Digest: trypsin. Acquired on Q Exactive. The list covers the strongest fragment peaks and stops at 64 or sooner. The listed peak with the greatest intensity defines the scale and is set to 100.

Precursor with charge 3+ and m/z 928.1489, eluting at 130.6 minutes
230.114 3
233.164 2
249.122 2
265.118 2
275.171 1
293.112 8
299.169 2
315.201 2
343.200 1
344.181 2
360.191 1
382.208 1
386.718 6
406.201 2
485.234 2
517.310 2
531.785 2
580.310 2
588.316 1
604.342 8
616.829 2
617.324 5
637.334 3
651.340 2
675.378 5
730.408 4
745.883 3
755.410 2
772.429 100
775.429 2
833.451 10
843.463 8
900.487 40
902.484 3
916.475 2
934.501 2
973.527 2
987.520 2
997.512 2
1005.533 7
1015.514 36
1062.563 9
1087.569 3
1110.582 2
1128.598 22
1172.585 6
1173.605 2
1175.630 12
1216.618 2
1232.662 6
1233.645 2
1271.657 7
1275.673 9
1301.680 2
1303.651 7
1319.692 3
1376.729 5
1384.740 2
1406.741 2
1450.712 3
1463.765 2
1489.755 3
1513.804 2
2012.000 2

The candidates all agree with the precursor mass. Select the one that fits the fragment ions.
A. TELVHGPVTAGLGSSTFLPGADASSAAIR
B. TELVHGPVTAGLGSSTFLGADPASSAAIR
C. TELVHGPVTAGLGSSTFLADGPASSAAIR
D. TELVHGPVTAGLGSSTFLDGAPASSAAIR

(D)

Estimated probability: 99%
Peak assignments:
m/z 517.310: y5
m/z 604.342: y6
m/z 675.378: y7
m/z 772.429: y8
m/z 386.718: y8++
m/z 843.463: y9
m/z 900.487: y10
m/z 1015.514: y11
m/z 1128.598: y12
m/z 1275.673: y13
m/z 1376.729: y14
m/z 1463.765: y15
m/z 344.181: b3
m/z 580.310: b5
m/z 637.334: b6
m/z 833.451: b8
m/z 934.501: b9
m/z 1005.533: b10
m/z 1062.563: b11
m/z 531.785: b11++
m/z 1175.630: b12
m/z 588.316: b12++
m/z 1232.662: b13
m/z 616.829: b13++
m/z 1319.692: b14
m/z 1406.741: b15
m/z 755.410: y8-NH3
m/z 997.512: y11-H2O
m/z 1110.582: y12-H2O
m/z 916.475: b9-H2O
m/z 987.520: b10-H2O
m/z 1301.680: b14-H2O
m/z 651.340: b14-H2O++
m/z 1489.755: b16-H2O
m/z 230.114: int. TAG
m/z 249.122: int. TF
m/z 299.169: int. AGLG
m/z 485.234: int. PASSAA